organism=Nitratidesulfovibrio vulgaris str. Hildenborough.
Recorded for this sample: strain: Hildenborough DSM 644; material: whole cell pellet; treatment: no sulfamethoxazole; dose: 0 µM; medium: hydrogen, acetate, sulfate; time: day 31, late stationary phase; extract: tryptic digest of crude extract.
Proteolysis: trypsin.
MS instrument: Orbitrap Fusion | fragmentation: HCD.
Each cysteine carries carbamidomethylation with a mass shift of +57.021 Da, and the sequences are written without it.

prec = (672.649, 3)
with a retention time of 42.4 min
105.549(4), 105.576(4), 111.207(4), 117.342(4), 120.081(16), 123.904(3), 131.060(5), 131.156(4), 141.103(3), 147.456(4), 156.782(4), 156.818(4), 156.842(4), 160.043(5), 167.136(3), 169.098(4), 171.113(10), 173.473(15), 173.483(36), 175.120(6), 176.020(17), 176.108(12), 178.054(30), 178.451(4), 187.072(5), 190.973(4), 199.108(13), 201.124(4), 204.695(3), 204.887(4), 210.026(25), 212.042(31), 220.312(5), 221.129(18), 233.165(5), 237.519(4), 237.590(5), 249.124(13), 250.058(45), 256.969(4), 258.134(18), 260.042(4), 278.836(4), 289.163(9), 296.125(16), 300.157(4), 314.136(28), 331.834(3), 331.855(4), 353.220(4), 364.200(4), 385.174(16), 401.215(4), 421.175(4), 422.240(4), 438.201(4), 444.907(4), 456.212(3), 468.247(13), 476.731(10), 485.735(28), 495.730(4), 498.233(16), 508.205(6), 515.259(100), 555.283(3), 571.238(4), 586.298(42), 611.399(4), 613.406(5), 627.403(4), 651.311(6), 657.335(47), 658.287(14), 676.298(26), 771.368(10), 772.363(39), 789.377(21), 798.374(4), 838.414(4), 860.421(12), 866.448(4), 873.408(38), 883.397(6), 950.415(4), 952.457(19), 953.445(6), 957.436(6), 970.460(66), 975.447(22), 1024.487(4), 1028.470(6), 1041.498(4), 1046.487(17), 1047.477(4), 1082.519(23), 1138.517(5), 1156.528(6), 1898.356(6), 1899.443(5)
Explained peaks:
- 120.08: immonium F
- 141.10: internal PA-CO
- 169.10: internal PA
- 171.11: internal PT-CO
- 187.07: internal AD
- 199.11: internal PT
- 221.13: a2
- 249.12: b2
- 258.13: y4^2+
- 289.16: y2
- 296.13: internal PTD-H2O
- 300.16: internal LAD
- 314.14: internal PTD
- 353.22: internal PALA
- 385.17: internal DAPT
- 421.18: b4
- 456.21: internal PTDAA
- 468.25: internal PALAD
- 476.73: y9-H2O^2+
- 485.74: y9^2+
- 498.23: y4-NH3
- 508.21: b5
- 515.26: y4
- 586.30: y5
- 657.34: y6
- 658.29: b7-H2O
- 676.30: b7
- 771.37: b8-H2O
- 772.36: y7
- 789.38: b8
- 860.42: b9
- 873.41: y8
- 952.46: y9-H2O
- 953.45: y9-NH3
- 957.44: b10-H2O
- 970.46: y9
- 975.45: b10
- 1028.47: b11-H2O
- 1041.50: y10
- 1046.49: b11
- 1138.52: y11-H2O
- 1156.53: y11
Proposed peptide: FTGDSPALADAPTDAAPERN
Posterior probability: 0.99
PTMs: none
Chemical formula: C85H130N24O33
Calculated mass: 2014.9232 Da
Backbone bonds with an ion: 14 of 19
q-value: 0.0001
Protein: Uncharacterized protein (DVU_2105, Q72A92)
Residues: 151-170
Protein's organism: Nitratidesulfovibrio vulgaris
Residues the ladder does not order: F1-T2, G3-D4, P6-A7, P17-E18, R19-N20